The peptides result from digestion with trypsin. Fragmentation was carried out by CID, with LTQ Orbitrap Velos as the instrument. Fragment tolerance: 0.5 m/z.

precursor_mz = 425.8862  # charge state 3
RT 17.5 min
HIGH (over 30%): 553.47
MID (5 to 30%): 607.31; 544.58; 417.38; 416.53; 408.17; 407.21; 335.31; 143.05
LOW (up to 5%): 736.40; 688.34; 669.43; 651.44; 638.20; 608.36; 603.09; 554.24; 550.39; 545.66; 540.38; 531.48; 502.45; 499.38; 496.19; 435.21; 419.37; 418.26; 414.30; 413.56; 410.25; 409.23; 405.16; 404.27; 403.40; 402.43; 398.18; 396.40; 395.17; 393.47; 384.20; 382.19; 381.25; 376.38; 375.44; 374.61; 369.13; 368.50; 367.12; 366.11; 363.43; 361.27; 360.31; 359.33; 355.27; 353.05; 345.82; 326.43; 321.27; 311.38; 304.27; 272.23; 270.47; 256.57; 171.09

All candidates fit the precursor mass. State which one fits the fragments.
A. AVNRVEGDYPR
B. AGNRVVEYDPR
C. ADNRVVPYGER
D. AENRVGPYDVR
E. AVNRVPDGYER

Choice A, AVNRVEGDYPR. Series b and y, matched ions: 18 for A, 5 for B, 8 for C, 2 for D and 12 for E.

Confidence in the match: 0.99
Labelled peaks:
- b2+, 171.09
- y5++, 304.27
- b6++, 335.31
- y3-H2O+, 417.38
- y3-H2O+ 13C, 418.26
- y3+, 435.21
- y9++, 553.47
- y5+, 607.31
- y5+ 13C, 608.36
- y6+, 736.40